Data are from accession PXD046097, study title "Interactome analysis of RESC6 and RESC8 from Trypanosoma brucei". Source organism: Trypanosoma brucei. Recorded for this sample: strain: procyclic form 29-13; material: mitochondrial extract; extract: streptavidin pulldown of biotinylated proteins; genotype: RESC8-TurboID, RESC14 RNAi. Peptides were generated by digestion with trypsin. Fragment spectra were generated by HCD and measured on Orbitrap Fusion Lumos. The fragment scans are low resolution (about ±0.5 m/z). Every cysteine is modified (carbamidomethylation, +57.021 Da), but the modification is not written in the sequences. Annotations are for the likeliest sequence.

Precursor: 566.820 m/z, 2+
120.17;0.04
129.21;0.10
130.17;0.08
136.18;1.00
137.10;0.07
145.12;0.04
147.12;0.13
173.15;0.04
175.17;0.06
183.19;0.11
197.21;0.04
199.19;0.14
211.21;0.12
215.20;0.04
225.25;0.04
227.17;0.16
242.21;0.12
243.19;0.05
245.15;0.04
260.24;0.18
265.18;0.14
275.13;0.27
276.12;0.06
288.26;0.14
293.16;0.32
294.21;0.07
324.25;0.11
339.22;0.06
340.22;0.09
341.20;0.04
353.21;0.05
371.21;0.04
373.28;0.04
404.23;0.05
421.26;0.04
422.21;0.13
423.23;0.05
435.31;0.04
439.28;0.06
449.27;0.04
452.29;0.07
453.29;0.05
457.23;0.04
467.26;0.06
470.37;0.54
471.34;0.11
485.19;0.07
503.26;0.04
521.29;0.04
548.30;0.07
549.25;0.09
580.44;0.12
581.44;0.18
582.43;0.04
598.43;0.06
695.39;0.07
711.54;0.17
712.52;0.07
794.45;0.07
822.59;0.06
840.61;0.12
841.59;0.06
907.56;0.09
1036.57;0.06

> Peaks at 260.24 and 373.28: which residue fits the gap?
With a residue mass of 113.08, leucine or isoleucine (L/I) matches the gap of 113.04.

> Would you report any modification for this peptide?
Yes, it has acetylation on the N-terminus.

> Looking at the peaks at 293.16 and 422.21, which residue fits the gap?
They sit 129.05 apart, and that matches glutamate (E) (residue mass 129.04).

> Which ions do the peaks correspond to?
136.18 [imm(Y)] | 470.37 [y4] | 293.16 [b2] | 275.13 [b2-18] | 581.44 [y5-17] | 260.24 [y2] | 711.54 [y6] | 265.18 [a2] | 422.21 [b3] | 147.12 [y1] | 242.21 [y2-18] | 580.44 [y5-18] | 840.61 [y7] | 471.34 [y4 iso1] | 129.21 [y1-18] | 712.52 [y6 iso1] | 841.59 [y7 iso1] | 598.43 [y5] | 822.59 [y7-18] | 423.23 [b3 iso1] | 404.23 [b3-18] | 582.43 [y5-17 iso1] | 373.28 [y3]

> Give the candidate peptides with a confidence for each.
(+42.01)-SYEIQPILK
Reliability: near certain, 99%

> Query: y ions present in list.
y1, y2, y3, y4, y5, y6 and y7.

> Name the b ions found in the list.
b2 and b3.

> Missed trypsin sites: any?
No missed cleavages.